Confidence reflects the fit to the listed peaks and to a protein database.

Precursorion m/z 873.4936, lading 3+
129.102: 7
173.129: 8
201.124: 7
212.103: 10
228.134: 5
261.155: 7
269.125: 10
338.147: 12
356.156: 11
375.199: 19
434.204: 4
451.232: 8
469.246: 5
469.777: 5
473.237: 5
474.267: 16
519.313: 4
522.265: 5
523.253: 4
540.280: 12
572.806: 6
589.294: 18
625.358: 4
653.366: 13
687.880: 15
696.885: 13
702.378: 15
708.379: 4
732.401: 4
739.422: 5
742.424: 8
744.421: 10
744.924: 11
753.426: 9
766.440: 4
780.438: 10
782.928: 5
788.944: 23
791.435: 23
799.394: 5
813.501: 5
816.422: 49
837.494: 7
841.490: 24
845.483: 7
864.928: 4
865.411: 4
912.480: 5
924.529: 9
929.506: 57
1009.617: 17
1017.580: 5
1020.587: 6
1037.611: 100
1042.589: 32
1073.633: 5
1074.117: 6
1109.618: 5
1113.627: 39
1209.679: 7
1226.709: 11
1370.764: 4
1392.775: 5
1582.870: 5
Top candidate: LSSNAIRVPVPNGSLAILNLDVNNK (prob. 0.99)
Formula: C114H196N34O36; Mass error: +1.5 ppm; Intensity explained: 85%; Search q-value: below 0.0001; Species: Cellulophaga lytica; Measured neutral mass: 2617.459 Da; Residues whose order the peaks leave open: L1-S2, S3-A5, I6-R7, P11-N12, N24-K25
What each peak is: {"1037.611": "b(10)", "929.506": "y(8)", "816.422": "y(7)", "1113.627": "y(10)", "1042.589": "y(9)", "841.490": "b(8)", "791.435": "y(15) 2+", "788.944": "b(16) 2+", "375.199": "y(3)", "589.294": "y(5)", "1009.617": "a(10)", "474.267": "y(4)", "687.880": "b(14)-H2O 2+", "702.378": "y(6)", "696.885": "b(14) 2+", "653.366": "b(13) 2+", "540.280": "PNGSLA internal", "356.156": "PNGS internal", "1226.709": "y(11)", "744.924": "b(15)-H2O 2+ isotope", "744.421": "b(15)-H2O 2+", "269.125": "PNG internal", "212.103": "PN internal", "780.438": "b(16)-NH3 2+", "753.426": "b(15) 2+", "742.424": "b(7)", "173.129": "a(2)", "261.155": "y(2)", "1209.679": "y(23) 2+", "845.483": "b(17) 2+", "129.102": "y(1)-H2O", "201.124": "b(2)", "1020.587": "b(10)-NH3", "782.928": "y(15)-NH3 2+", "473.237": "b(5)", "912.480": "y(8)-NH3", "799.394": "y(7)-NH3", "813.501": "a(8)", "469.777": "b(9) 2+", "228.134": "LN internal", "519.313": "b(10) 2+", "1370.764": "y(13)"}

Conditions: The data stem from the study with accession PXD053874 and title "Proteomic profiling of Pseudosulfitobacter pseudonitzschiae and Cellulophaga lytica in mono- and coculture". The study's record names Cellulophaga lytica and Pseudosulfitobacter pseudonitzschiae. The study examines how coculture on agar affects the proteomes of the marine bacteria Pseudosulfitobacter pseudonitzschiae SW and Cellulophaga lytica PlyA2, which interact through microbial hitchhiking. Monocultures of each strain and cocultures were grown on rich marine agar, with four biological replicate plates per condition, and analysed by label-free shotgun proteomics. Recorded for this sample: material: cells from agar colonies; medium: RMAR agar (1.2% agar). The proteins were cleaved with trypsin. Which instrument and fragmentation? Orbitrap Exploris 480 and HCD.